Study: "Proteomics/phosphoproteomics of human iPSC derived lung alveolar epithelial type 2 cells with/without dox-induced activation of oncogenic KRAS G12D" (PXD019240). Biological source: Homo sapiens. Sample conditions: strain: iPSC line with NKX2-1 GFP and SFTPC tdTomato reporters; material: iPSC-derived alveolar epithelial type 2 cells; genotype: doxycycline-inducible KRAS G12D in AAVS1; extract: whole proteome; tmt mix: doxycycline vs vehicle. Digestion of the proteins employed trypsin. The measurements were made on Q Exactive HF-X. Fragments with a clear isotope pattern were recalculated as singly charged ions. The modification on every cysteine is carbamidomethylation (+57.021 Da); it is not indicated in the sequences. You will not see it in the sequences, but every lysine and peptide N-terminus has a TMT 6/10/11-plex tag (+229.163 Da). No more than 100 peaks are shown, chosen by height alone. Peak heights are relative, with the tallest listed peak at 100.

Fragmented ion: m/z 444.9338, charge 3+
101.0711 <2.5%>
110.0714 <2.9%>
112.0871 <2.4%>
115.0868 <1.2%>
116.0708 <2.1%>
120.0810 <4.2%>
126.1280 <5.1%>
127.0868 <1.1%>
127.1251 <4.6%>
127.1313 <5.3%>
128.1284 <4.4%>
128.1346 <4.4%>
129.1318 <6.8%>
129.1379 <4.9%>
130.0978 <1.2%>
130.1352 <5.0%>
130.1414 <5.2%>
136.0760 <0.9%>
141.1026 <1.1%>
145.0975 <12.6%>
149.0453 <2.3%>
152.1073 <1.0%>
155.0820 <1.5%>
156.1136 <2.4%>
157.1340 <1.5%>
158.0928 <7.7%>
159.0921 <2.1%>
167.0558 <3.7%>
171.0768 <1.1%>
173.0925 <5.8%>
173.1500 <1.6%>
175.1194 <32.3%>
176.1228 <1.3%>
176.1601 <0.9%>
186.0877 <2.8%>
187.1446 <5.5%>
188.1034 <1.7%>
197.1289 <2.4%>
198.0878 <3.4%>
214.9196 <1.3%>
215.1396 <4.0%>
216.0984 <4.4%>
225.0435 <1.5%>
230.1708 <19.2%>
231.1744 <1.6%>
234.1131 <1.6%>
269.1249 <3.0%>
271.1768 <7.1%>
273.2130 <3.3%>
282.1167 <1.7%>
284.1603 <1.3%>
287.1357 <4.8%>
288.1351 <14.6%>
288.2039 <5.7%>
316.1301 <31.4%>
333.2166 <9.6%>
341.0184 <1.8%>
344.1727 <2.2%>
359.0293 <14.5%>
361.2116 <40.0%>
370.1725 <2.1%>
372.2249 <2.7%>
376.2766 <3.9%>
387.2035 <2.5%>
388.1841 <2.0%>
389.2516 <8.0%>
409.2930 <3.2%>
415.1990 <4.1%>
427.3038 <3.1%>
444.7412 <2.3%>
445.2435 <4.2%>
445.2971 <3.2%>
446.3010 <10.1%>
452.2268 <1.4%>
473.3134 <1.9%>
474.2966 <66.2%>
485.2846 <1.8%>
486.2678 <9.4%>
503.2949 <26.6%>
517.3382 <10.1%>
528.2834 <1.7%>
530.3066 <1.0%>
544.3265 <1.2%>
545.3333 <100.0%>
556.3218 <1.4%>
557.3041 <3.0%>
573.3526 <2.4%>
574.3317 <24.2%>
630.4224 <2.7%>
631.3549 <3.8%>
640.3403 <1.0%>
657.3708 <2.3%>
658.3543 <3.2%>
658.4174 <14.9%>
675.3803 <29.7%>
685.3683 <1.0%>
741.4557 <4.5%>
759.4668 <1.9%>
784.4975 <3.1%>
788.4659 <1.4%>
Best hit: MLAITANTLR, probability 99%
Chemical formula: C55[13C]4H106N15[15N]O16S
Explained intensity: 76%
Organism: Homo sapiens
Precursor neutral mass: 1331.780 Da
Stretches of unproven order: none
Fragment ions: immonium R-NH3 = 112.0871, reporter ion = 126.1280, reporter ion = 127.1251, reporter ion = 127.1313, reporter ion = 128.1284, reporter ion = 128.1346, reporter ion = 129.1318, reporter ion = 129.1379, reporter ion = 130.1352, reporter ion = 130.1414, int(TA-CO) = 145.0975, int(TA-H2O) = 155.0820, y1-NH3 = 158.0928, int(TA) = 173.0925, y1 = 175.1194, y1 iso1 = 176.1228, int(AN) = 186.0877, int(IT-CO) = 187.1446, int(NT-CO) = 188.1034, int(IT-H2O) = 197.1289, int(NT-H2O) = 198.0878, int(IT) = 215.1396, int(NT) = 216.0984, cleaved tag = 230.1708, cleaved tag iso1 = 231.1744, int(TAN-H2O) = 269.1249, y2-NH3 = 271.1768, int(TAN) = 287.1357, y2 = 288.2039, a1 = 333.2166, b1 = 361.2116, y3-NH3 = 372.2249, int(TANT) = 388.1841, y3 = 389.2516, b2 = 474.2966, y4-H2O = 485.2846, y4-NH3 = 486.2678, y4 = 503.2949, a3 = 517.3382, b3 = 545.3333, y5-H2O = 556.3218, y5-NH3 = 557.3041, y5 = 574.3317, a4 = 630.4224, y6-H2O = 657.3708, y6-NH3 = 658.3543, b4 = 658.4174, y6 = 675.3803, b5-H2O = 741.4557, b5 = 759.4668, y7 = 788.4659